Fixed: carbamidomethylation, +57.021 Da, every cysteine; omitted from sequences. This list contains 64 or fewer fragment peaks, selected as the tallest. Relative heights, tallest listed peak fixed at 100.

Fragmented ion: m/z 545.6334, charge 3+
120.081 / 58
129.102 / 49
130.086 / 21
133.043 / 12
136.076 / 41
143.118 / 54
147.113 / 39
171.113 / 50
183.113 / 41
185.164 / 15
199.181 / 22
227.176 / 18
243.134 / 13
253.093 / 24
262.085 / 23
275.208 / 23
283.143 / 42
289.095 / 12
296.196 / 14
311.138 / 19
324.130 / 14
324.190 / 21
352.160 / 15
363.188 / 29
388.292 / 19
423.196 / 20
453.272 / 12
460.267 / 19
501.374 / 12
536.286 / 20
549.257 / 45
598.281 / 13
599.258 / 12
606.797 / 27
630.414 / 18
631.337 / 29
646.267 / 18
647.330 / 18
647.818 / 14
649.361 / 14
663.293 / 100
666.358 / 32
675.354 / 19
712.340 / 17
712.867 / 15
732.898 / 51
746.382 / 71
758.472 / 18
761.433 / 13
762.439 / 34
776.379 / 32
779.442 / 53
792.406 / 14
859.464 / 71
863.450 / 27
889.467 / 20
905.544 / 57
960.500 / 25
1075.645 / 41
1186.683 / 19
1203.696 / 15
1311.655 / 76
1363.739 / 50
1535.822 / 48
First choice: VATCQGIFQEILKK
How sure: secure, 99%
Other possibilities: -
Molecular formula: C73H123N19O21S | Matched intensity: 37% | Cleavages seen: 12 of 13 | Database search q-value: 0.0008 | Order not shown by the fragments: G6-I7
Annotated peaks: 120.081 immonium F; 129.102 y1-H2O; 130.086 y1-NH3; 133.043 immonium C(cam); 143.118 a2; 147.113 y1; 171.113 b2; 275.208 y2; 388.292 y3; 453.272 y7²⁺; 501.374 y4; 599.258 b6-H2O; 630.414 y5; 712.340 b7-H2O; 732.898 y12²⁺; 758.472 y6; 905.544 y7; 1075.645 y9; 1186.683 y10-NH3; 1203.696 y10; 1363.739 y11; 1535.822 y13

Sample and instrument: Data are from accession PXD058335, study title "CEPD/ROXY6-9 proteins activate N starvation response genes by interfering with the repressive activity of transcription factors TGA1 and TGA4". This one is from Arabidopsis thaliana. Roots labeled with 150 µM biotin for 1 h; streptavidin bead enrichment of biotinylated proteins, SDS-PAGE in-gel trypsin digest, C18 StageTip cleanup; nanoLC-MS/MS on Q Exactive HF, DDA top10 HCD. Conditions of this sample: strain: Col-0; material: root; treatment: biotin 150 µM, 1 h; extract: streptavidin pull-down of biotinylated proteins. Protease for the digest: trypsin. Instrument = Q Exactive HF. Peaks come from MaxQuant's processed lists, in which most multiply charged fragments are given as 1+.